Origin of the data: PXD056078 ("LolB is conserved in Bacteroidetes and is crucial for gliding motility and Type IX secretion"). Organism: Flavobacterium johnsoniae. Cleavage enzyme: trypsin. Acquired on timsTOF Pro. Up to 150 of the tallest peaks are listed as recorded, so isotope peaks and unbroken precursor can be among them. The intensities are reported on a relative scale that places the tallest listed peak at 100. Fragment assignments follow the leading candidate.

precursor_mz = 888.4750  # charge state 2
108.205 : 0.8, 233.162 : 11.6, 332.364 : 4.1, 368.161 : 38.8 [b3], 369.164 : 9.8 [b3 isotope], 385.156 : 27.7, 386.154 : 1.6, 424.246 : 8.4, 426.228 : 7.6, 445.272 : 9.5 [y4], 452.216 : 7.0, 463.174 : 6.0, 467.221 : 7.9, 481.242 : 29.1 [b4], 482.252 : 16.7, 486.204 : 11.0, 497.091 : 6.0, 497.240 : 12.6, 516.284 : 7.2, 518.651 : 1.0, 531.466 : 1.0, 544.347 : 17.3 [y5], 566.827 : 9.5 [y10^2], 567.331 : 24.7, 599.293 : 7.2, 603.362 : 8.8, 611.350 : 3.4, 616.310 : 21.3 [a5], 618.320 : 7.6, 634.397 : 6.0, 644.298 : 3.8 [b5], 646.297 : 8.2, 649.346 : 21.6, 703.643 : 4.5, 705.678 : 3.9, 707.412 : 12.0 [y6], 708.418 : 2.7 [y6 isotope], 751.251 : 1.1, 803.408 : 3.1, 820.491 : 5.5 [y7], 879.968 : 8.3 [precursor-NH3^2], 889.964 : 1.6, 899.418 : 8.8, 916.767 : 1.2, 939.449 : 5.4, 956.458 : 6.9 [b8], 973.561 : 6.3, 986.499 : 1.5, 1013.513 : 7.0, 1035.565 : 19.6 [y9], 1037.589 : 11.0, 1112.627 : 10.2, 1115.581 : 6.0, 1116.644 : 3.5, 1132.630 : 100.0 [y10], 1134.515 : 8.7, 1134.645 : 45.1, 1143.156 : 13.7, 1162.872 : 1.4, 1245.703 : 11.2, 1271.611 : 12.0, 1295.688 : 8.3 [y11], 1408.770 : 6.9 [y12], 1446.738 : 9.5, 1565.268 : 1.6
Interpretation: GYFIYPSQLYVNIAK (99%)
PTMs: none
Calculated monoisotopic mass: 1774.9294 Da
Cleavages seen: 8 of 14
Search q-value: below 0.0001
From protein: site-specific DNA-methyltransferase (adenine-specific) (Fjoh_4393, A5FBM8)
Position in protein: 81-95